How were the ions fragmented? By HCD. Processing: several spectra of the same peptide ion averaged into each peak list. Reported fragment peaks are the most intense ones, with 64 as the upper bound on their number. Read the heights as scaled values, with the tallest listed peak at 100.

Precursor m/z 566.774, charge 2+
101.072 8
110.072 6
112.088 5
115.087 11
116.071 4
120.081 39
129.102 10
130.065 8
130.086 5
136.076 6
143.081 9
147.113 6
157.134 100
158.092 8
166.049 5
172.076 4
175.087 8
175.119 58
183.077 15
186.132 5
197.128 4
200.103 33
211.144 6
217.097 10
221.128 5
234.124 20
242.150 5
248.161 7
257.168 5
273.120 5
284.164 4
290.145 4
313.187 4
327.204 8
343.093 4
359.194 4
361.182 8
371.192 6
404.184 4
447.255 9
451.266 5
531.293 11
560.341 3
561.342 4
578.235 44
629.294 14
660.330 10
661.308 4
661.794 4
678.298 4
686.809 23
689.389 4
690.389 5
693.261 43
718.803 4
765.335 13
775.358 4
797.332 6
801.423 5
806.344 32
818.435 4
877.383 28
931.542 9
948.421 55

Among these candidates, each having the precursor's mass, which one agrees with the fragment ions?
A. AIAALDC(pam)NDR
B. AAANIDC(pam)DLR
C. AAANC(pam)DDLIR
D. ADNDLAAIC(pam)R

AIAALDC(pam)NDR, listed as A. Matches (b and y ions) = 9 for A, 2 for B, 2 for C and 2 for D.

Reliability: 99%
Peak labels: 112.088: imm. R-NH3 | 115.087: internal AA-CO | 143.081: internal AA | 157.134: a2 | 158.092: y1-NH3 | 175.119: y1 | 273.120: y2-NH3 | 290.145: y2 | 327.204: b4 | 371.192: internal AALD | 404.184: y3 | 578.235: y4 | 693.261: y5 | 806.344: y6 | 877.383: y7 | 948.421: y8